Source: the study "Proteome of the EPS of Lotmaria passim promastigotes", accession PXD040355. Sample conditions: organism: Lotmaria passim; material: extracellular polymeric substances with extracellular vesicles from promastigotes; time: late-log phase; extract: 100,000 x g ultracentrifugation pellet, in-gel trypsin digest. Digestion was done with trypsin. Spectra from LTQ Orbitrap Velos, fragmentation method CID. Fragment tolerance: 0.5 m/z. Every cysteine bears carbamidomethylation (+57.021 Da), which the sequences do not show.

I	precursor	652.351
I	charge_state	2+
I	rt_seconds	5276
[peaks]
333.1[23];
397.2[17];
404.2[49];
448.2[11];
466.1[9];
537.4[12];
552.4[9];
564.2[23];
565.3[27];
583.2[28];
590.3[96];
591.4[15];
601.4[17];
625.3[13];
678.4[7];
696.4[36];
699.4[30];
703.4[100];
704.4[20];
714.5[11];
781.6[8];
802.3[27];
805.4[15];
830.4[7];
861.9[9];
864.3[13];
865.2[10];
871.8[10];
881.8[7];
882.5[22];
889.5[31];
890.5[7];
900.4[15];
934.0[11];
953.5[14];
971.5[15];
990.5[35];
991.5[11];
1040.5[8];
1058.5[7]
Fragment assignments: 333.1: y3; 404.2: y4; 590.3: y5; 703.4: y6; 802.3: y7; 889.5: y8; 990.5: y9; 552.4: y10(2+); 601.4: b6; 714.5: b7; 900.4: b8; 971.5: b9; 1058.5: b10; 397.2: b4-18; 583.2: b6-18; 696.4: b7-18; 882.5: b8-18; 953.5: b9-18; 1040.5: b10-18; 591.4: y5 iso1; 704.4: y6 iso1; 890.5: y8 iso1; 991.5: y9 iso1
Putative IDs:
1. EAITSVLWASAR | secure, 99%
Calculated monoisotopic mass: 1302.6932 Da; Share of listed intensity explained: 73%; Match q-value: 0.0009; Stretches of unproven order: E1-A2, A11-R12